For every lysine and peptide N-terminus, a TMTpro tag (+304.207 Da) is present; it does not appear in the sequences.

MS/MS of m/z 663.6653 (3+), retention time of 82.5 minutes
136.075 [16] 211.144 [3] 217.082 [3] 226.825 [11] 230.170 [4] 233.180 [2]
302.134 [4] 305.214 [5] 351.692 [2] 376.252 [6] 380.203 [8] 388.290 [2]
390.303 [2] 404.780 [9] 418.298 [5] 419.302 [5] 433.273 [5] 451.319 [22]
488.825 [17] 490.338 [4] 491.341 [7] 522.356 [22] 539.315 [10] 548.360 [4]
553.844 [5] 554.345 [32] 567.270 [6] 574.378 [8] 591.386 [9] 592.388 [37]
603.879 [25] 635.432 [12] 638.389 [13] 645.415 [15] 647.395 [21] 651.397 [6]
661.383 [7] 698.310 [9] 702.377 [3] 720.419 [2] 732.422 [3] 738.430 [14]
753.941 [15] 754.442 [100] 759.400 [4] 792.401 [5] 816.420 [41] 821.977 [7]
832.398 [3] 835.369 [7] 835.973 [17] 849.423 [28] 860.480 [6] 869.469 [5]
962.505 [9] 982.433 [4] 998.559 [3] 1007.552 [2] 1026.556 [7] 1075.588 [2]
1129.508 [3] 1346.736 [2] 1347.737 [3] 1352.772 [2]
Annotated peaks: 567.270 [y5], 698.310 [y6], 835.369 [y7], 982.433 [y8], 1129.508 [y9], 433.273 [b1], 661.383 [b3], 732.422 [b4], 860.480 [b5], 1007.552 [b6], 305.214 [whole tag]
Peptide candidates:
1) QLDAQFFHMGMGFR, probability 90%
Mods: only the fixed ones; Elemental formula: C84[13C]7H134N22[15N]2O22S2; Error: +1.0 ppm; Intensity explained: 9%; Backbone bonds with an ion: 8 of 13; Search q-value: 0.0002; Neutral mass: 1987.974 Da
Likely co-fragmented peptide: AYYGGPLIGNALSTMR [z=3] - 539.315 [b2], 702.377 [b3], 759.400 [b4], 792.401 [y7], 816.420 [b5], 849.423 [y8], 962.505 [y9], 1026.556 [b7], 1075.588 [y10]

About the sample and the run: Peptides were produced with trypsin as the protease. For these measurements the instrument was Orbitrap Fusion Lumos.